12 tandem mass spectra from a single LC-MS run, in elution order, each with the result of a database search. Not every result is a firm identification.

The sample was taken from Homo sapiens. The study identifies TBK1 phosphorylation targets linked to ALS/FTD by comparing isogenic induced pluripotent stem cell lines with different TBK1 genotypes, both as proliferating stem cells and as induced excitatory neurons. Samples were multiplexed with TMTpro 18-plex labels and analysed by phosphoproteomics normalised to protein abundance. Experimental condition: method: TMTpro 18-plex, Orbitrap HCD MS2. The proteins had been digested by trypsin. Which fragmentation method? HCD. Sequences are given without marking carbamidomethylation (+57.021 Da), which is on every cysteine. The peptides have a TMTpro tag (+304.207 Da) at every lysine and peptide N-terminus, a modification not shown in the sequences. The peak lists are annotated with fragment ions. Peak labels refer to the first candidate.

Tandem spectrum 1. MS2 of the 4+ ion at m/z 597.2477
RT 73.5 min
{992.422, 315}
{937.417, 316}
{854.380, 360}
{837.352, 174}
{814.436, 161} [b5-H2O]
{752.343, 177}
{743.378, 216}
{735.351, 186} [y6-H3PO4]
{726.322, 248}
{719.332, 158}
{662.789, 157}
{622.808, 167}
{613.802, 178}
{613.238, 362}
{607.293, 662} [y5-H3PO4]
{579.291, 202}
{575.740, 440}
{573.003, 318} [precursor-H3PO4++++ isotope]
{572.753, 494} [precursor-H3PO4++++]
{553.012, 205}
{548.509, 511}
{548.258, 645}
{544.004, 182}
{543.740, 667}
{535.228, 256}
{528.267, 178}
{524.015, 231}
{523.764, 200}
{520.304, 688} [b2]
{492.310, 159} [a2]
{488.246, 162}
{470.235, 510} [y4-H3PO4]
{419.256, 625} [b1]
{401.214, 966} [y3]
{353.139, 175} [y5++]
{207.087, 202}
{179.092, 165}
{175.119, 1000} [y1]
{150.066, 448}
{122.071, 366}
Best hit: NTPSQHS[Phospho]HS[Phospho]IQHS[Phospho]PER [0.35] or NTPS[Phospho]QHSHS[Phospho]IQHS[Phospho]PER [0.35] or NTPS[Phospho]QHS[Phospho]HSIQHS[Phospho]PER [0.15]
Protein's organism: Homo sapiens

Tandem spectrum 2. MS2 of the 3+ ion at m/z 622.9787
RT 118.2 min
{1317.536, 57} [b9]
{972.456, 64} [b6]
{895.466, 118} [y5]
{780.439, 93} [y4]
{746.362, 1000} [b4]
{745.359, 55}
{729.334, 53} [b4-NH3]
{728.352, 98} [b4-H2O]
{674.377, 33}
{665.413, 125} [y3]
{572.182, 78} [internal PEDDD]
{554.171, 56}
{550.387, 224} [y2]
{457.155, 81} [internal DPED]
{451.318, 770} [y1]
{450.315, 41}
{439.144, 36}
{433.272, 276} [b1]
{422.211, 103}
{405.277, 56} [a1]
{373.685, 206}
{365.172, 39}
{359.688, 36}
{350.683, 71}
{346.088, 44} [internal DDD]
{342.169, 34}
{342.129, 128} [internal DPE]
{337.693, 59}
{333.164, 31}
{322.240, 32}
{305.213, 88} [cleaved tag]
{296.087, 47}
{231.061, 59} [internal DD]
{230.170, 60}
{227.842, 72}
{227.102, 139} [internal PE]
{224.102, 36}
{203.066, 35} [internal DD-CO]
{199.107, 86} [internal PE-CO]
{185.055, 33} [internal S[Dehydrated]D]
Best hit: QES[Dehydrated]DPEDDDVK [0.70] or QE[Dehydrated]SDPEDDDVK [0.10] or QESD[Dehydrated]PEDDDVK [0.05]
Protein's organism: Homo sapiens

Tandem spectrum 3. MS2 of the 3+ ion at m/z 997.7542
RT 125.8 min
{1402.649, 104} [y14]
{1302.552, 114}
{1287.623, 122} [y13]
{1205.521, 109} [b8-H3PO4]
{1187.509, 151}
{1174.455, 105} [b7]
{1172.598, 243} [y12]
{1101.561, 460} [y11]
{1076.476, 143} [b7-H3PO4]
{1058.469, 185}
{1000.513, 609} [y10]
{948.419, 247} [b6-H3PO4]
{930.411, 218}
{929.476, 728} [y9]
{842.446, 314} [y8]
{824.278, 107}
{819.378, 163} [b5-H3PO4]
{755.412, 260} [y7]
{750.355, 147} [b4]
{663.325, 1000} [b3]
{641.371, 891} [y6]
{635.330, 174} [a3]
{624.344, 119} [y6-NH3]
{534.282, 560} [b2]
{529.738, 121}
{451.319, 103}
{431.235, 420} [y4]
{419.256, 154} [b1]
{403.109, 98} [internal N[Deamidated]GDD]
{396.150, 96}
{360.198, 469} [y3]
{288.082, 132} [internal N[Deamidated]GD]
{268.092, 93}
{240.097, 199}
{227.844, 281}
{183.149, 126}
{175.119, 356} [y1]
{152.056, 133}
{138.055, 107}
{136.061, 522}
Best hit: NDESS[Phospho]EQENN[Deamidated]GDDATASSNPLAGQR [0.55] or NDESS[Phospho]EQEN[Deamidated]NGDDATASSNPLAGQR [0.15] or NDESS[Phospho]EQENNGDDATASSNPLAGQR with an M+1 precursor [0.15]
Protein's organism: Homo sapiens

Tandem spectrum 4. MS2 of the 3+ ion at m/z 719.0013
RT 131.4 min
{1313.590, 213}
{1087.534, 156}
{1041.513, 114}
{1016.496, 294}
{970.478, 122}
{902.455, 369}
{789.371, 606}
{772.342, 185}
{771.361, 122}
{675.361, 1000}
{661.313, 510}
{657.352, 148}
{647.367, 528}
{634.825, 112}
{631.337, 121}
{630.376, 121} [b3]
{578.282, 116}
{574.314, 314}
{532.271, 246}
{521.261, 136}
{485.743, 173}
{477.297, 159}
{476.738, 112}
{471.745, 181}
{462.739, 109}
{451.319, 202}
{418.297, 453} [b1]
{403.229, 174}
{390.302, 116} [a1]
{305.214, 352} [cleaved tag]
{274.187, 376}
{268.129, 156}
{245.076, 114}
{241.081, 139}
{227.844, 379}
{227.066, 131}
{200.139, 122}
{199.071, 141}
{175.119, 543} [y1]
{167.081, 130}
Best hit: LPDSDDDEDEETAIQR with an M+3 precursor [0.30]

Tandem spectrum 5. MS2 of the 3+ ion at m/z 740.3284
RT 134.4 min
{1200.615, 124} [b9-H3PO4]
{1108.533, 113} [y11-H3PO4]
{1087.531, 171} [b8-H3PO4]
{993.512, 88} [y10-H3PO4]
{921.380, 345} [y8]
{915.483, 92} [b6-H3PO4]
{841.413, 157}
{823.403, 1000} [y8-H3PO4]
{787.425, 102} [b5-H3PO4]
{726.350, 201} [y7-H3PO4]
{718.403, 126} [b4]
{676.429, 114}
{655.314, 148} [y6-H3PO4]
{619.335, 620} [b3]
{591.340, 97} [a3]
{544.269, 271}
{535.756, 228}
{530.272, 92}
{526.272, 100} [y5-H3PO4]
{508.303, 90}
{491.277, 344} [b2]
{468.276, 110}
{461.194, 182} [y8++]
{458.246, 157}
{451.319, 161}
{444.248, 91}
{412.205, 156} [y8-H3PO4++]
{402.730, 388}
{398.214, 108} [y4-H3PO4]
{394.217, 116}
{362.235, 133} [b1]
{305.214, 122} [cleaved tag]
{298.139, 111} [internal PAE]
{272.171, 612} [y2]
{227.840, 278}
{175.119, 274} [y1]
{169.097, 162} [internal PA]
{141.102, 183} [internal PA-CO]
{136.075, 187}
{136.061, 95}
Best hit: GEQVS[Phospho]QN[Deamidated]GLPAEQGS[Phospho]PR [0.90]
Chemical formula: C79[13C]7H142N24[15N]2O38P2 | Theoretical neutral mass: 2217.9629 Da | Protein's organism: Homo sapiens

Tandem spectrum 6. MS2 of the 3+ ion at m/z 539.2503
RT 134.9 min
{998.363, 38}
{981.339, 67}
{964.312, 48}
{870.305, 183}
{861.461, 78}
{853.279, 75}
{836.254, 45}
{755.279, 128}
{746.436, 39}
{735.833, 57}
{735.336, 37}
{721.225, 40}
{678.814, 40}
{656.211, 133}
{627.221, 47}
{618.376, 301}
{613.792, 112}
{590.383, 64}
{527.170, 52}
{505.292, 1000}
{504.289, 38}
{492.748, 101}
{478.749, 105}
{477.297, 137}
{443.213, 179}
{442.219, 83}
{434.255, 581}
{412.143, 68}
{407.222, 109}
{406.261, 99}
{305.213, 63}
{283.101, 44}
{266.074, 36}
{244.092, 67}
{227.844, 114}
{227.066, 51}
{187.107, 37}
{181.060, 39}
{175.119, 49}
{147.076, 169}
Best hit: no confident match

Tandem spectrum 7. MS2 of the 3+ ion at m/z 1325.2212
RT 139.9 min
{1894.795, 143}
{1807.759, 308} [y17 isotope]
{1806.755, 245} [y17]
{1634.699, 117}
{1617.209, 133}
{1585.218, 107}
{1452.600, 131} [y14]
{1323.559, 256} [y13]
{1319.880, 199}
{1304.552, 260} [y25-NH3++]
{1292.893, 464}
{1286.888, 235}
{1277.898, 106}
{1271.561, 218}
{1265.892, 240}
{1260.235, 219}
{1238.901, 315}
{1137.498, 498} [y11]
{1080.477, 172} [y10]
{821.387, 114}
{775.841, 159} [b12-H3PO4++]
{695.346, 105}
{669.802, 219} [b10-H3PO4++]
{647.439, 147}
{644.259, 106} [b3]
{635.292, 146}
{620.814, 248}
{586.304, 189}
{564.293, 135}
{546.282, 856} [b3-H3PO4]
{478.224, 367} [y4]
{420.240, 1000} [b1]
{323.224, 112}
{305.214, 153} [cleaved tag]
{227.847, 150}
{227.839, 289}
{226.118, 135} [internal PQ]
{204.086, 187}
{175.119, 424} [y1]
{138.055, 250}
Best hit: N[Deamidated]GS[Phospho]PS[Phospho]LGRDSPDTM[Oxidation]LASPQEEGEGPSSTTESSER [0.90]
Chemical formula: C146[13C]7H248N42[15N]2O73P2S | Theoretical neutral mass: 3972.6418 Da | Protein's organism: Homo sapiens

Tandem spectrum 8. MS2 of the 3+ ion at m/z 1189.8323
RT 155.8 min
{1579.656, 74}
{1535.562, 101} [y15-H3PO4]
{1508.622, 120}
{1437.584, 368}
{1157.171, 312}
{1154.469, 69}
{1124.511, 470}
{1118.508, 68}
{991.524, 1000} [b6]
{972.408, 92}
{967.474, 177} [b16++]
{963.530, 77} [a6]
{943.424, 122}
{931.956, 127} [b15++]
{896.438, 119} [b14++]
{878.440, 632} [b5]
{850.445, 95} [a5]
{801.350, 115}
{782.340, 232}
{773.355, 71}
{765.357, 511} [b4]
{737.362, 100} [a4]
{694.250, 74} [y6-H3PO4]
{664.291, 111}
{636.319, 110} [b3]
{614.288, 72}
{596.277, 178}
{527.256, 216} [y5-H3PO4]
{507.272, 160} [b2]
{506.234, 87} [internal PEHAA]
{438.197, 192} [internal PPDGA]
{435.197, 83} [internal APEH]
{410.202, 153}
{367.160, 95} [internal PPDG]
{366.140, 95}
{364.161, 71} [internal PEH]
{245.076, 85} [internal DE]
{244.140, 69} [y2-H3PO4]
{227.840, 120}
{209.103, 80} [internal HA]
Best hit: SDEELLPPDGAPEHAAPGEGAEDADS[Phospho]GPES[Phospho]R with an M+1 precursor [0.90]
Chemical formula: C135[13C]7H219N37[15N]2O64P2 | Theoretical neutral mass: 3565.4732 Da | Protein's organism: Homo sapiens

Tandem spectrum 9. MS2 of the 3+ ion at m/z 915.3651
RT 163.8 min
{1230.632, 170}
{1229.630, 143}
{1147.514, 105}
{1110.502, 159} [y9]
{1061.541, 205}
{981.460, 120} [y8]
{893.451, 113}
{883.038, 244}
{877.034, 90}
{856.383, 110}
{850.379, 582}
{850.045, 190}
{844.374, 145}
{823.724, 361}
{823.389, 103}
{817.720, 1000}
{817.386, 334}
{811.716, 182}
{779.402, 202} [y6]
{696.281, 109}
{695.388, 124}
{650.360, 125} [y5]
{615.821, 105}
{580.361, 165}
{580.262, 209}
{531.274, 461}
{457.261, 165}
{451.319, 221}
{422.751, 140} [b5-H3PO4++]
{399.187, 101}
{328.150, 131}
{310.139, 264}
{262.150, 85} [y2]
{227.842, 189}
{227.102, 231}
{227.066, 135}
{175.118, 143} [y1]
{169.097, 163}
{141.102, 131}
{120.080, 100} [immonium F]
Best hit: SRINS[Phospho]S[Phospho]GES[Phospho]GDESDEFLQSR [0.60] or S[Phospho]RINSS[Phospho]GES[Phospho]GDESDEFLQSR [0.20]
Protein's organism: Homo sapiens

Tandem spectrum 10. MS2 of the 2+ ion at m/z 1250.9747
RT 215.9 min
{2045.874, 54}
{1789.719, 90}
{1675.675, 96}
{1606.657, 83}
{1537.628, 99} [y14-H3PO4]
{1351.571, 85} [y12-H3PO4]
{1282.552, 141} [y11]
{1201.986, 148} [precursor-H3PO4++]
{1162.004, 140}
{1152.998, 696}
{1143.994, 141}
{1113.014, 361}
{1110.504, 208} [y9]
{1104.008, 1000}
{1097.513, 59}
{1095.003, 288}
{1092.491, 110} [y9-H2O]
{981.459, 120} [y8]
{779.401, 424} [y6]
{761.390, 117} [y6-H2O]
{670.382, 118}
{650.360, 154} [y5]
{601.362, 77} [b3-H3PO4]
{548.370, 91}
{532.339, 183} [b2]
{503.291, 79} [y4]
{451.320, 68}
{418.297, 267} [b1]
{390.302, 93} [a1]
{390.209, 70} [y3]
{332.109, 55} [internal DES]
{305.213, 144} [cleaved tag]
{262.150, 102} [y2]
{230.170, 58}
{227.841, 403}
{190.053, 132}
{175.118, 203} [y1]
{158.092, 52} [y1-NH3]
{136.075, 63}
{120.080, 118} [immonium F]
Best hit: INS[Phospho]S[Phospho]GES[Phospho]GDESDEFLQSR [0.99]
Chemical formula: C86[13C]7H149N24[15N]2O48P3 | Theoretical neutral mass: 2499.9406 Da | Protein's organism: Homo sapiens

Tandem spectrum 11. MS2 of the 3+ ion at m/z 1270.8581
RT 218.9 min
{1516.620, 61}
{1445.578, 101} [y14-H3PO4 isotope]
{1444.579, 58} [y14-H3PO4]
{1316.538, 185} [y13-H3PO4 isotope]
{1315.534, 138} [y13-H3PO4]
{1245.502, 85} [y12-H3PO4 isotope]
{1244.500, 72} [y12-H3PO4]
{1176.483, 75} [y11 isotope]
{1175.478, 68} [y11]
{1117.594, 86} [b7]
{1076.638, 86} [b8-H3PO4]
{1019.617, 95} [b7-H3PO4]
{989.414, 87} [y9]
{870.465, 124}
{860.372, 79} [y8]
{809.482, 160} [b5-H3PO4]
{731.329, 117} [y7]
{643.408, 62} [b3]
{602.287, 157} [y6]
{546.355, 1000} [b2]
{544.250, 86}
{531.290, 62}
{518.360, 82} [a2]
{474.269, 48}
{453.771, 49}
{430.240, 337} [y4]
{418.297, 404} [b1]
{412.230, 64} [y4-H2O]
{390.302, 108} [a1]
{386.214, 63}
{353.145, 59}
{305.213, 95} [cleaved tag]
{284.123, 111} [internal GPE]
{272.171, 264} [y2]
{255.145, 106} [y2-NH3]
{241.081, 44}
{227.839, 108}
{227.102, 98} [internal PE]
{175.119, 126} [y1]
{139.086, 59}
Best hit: LQPPS[Phospho]PLGPEGSVEES[Phospho]EAEAS[Phospho]GEEEEGDGTPR [0.50] or LQPPS[Phospho]PLGPEGS[Phospho]VEESEAEAS[Phospho]GEEEEGDGTPR [0.45]
Protein's organism: Homo sapiens

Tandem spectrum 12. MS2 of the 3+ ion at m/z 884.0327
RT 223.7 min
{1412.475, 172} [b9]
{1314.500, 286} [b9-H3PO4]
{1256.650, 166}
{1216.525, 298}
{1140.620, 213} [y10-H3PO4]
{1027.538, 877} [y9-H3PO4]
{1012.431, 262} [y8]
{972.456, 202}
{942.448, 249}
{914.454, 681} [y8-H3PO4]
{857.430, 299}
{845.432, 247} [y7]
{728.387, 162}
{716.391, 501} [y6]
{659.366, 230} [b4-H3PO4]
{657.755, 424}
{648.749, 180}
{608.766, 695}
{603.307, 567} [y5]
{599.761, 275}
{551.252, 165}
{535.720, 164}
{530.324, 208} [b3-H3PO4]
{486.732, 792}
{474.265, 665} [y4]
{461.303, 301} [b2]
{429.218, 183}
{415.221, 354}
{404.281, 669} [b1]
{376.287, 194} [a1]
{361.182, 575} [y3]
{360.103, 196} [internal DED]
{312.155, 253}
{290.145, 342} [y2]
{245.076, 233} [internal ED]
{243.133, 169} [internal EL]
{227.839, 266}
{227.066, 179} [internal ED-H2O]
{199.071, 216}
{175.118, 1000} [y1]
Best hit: VGS[Phospho]ES[Phospho]EDEDLLS[Phospho]ELELADR [0.98]
Chemical formula: C94[13C]7H168N23[15N]2O51P3 | Theoretical neutral mass: 2649.0709 Da | Protein's organism: Homo sapiens